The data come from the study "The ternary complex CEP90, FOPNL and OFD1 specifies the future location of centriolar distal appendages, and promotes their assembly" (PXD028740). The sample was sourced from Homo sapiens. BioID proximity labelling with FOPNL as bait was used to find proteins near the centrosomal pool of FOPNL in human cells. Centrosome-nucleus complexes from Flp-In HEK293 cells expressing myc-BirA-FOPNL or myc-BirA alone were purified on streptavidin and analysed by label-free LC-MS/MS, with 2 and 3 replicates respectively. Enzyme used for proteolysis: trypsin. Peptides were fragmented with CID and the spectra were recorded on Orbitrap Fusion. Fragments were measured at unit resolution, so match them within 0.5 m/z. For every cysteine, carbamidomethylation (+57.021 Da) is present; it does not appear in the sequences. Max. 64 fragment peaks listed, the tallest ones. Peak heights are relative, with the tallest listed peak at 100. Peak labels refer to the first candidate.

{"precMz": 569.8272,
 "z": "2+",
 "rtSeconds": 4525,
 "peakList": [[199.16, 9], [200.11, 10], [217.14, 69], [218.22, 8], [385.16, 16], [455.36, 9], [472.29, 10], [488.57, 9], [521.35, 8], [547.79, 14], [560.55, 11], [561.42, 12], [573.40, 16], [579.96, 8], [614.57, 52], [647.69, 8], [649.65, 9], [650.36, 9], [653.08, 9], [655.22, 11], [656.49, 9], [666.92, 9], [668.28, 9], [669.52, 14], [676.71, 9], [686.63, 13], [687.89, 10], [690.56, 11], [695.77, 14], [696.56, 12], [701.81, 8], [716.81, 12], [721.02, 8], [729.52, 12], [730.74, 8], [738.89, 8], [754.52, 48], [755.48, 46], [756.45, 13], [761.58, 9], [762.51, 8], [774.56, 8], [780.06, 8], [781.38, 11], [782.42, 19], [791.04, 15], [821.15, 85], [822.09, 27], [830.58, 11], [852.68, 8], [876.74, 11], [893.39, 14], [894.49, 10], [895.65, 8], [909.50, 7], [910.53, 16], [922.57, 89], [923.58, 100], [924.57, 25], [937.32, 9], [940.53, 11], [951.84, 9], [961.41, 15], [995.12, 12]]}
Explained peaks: 199.16 is y2-H2O, 217.14 is y2, 385.16 is y4, 655.22 is b7, 668.28 is y7, 754.52 is b8, 922.57 is b10
Best hit: KDGLGLAVPAPT (prob. 55%); alternatively something unlisted (prob. 45%)